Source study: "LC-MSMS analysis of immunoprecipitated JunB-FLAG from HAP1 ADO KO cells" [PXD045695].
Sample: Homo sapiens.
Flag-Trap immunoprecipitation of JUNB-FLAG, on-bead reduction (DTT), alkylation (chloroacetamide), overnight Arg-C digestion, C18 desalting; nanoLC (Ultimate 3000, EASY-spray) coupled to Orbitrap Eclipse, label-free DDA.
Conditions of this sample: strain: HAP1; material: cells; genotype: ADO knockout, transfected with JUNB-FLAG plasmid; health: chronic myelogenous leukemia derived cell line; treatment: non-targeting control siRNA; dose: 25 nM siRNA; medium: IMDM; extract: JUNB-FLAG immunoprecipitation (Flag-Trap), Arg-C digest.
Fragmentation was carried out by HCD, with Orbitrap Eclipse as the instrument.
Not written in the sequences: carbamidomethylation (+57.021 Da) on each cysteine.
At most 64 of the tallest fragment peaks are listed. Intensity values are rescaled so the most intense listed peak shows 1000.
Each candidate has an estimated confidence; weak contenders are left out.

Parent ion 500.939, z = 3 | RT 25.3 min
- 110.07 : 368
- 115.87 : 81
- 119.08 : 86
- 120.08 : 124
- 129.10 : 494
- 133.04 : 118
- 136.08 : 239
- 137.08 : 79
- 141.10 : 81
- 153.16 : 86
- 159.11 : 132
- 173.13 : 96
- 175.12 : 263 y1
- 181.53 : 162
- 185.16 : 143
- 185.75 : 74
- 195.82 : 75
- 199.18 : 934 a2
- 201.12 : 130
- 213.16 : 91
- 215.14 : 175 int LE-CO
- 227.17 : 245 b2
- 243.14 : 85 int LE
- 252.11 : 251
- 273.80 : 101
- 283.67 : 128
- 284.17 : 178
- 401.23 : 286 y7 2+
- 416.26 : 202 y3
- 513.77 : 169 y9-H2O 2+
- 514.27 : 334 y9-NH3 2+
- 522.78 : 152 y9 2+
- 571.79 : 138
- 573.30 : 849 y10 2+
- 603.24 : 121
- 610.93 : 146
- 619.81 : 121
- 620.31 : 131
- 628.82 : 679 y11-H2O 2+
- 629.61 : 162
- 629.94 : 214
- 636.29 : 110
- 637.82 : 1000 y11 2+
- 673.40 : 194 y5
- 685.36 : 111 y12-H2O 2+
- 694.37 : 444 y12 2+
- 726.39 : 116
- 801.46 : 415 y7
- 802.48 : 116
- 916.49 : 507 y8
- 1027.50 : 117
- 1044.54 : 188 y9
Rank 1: LLETQDGAEKQLR
Confidence: high, 99%
Chemical formula: C63H109N19O23
Calculated monoisotopic mass: 1499.7944 Da
Cleavages seen: 9 of 12
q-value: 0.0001
From protein: Kinetochore protein Spc24 (SPC24, Q8NBT2)
Residues the ladder does not order: G7-A8, E9-K10, Q11-L12